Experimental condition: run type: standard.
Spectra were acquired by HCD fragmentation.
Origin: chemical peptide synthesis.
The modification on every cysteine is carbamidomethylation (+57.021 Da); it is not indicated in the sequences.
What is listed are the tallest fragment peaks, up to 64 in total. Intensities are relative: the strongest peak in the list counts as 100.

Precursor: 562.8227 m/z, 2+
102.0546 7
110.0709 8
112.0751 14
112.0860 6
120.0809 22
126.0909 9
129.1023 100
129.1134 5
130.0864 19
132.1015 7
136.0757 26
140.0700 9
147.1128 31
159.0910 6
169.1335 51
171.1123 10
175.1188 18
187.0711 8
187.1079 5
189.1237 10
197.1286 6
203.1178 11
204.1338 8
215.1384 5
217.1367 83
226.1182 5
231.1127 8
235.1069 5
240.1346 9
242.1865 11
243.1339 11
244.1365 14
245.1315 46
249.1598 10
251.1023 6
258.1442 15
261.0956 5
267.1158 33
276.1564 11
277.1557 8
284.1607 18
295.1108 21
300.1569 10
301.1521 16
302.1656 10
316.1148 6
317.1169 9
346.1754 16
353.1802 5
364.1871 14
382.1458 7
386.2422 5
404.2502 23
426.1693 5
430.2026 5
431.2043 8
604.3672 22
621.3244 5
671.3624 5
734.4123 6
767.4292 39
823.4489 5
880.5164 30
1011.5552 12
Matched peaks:
  147.11 y1 +K
  276.16 y2 +E
  404.25 y3 +K
  604.37 y5 +SI
  767.43 y6 +Y
  880.52 y7 +I
  1011.56 y8 +M
  245.13 b2 +IM
  129.10 y1-H2O
  130.09 y1-NH3
  258.14 y2-H2O
  386.24 y3-H2O
  217.14 a2
  346.18 int(IYS-H2O)
  364.19 int(IYS)
  102.05 Imm-E
  136.08 Imm-Y
Putative peptide: IMIYSIKEK
Posterior probability: 0.99
Other contenders: none
Mods: none
Elemental formula: C52H89N11O14S
Precursor mass error: -0.2 ppm
Matched intensity: 51%
Backbone bonds with an ion: 7 of 8